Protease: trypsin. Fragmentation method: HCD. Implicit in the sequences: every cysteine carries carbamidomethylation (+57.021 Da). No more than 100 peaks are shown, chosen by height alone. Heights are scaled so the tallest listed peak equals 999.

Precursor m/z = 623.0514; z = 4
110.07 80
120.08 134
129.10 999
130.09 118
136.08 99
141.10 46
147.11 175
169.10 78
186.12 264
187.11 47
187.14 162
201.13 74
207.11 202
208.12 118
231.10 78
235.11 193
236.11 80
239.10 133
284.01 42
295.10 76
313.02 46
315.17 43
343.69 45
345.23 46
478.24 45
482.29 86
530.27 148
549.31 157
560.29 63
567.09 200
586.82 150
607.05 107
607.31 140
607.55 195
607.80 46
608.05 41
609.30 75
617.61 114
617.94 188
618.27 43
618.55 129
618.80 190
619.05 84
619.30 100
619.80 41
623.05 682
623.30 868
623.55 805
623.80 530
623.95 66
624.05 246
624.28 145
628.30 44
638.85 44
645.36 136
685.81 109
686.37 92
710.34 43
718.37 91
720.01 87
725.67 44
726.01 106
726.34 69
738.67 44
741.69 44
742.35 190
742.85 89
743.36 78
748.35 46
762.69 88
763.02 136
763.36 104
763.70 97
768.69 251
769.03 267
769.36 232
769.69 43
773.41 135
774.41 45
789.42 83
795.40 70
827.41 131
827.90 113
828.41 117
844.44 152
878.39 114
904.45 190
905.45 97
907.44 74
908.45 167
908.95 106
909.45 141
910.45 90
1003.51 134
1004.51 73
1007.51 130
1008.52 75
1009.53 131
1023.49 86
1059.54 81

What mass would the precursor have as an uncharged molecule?
2488.176 Da = 4 × (m/z − 1.00728).

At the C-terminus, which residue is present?
Lysine, symbol K.

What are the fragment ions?
y1-H2O at 129.10, parent^4+ M+1 at 623.30, parent^4+ M+2 at 623.55, parent^4+ at 623.05, parent^4+ M+3 at 623.80, y20^3+ M+1 at 769.03, b2 at 186.12, y20^3+ at 768.69, y20^3+ M+2 at 769.36, parent-CH4SO^4+ M+2 at 607.55, parent-NH3^4+ at 618.80, y13^2+ at 742.35, y1 at 147.11, y16^2+ at 908.45, y5 at 549.31, y16^2+ M+2 at 909.45, parent-CH4SO^4+ M+1 at 607.31, F immonium at 120.08, y9 at 1007.51, parent-H2O^4+ at 618.55, y1-NH3 at 130.09, b8 at 878.39, y12^2+ at 685.81, parent-CH4SO^4+ at 607.05, y19^3+ M+1 at 726.01, y16^2+ M+1 at 908.95, parent-NH3^4+ M+2 at 619.30, Y immonium at 136.08, y6 at 686.37, y13^2+ M+1 at 742.85, y18^2+ at 1023.49, parent-NH3^4+ M+1 at 619.05, H immonium at 110.07, y13^2+ M+2 at 743.36, b2-NH3 at 169.10, b11-NH3^2+ at 609.30, y9 M+1 at 1008.52, y19^3+ M+2 at 726.34, b10^2+ at 560.29, parent-CH4SO^4+ M+3 at 607.80, y6^2+ at 343.69, y11^2+ at 628.30, y19^3+ at 725.67, y20^3+ M+3 at 769.69, b3 at 315.17

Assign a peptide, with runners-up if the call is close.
{"GKEETEGFKIDTM[+15.9949]GTYHGMTLK": "99%"}

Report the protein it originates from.
Parafibromin (CDC73, Q6P1J9), residues 300 to 321.